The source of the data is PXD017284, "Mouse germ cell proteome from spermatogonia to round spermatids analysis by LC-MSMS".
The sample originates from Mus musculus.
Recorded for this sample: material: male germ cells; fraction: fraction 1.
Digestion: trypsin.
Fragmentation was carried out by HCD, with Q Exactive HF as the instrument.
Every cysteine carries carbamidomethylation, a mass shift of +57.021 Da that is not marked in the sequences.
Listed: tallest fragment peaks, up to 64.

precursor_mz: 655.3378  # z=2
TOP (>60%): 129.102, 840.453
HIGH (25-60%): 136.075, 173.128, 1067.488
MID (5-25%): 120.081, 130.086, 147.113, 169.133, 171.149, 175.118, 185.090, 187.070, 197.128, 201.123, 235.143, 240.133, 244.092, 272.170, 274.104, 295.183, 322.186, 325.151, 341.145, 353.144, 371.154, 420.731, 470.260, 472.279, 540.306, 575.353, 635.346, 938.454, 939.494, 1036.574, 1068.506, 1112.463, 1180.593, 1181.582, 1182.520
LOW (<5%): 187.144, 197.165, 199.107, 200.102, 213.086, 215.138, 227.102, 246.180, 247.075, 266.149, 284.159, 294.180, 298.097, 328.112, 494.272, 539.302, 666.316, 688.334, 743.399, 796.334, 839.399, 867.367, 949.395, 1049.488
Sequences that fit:
- ADSPVPTEQLPR, firm, 99%
Elemental formula: C56H92N16O20 | Theoretical neutral mass: 1308.6674 Da | Bond coverage: 7 of 11 | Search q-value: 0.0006 | Protein match: Mediator of RNA polymerase II transcription subunit 26 (Med26, Q7TN02) | Residues: 433-444 | Taxon: Mus musculus | Precursor neutral mass: 1308.661 Da | Residues whose order the peaks leave open: A1-D2, T7-L10
Fragment ions: [(175.118, "y1"), (187.070, "b2"), (266.149, "int. SPV-H2O"), (272.170, "y2"), (274.104, "b3"), (284.159, "int. SPV"), (294.180, "int. PVP"), (353.144, "b4-H2O"), (371.154, "b4"), (420.731, "y7²⁺"), (470.260, "y8²⁺"), (743.399, "y6"), (840.453, "y7"), (1036.574, "y9")]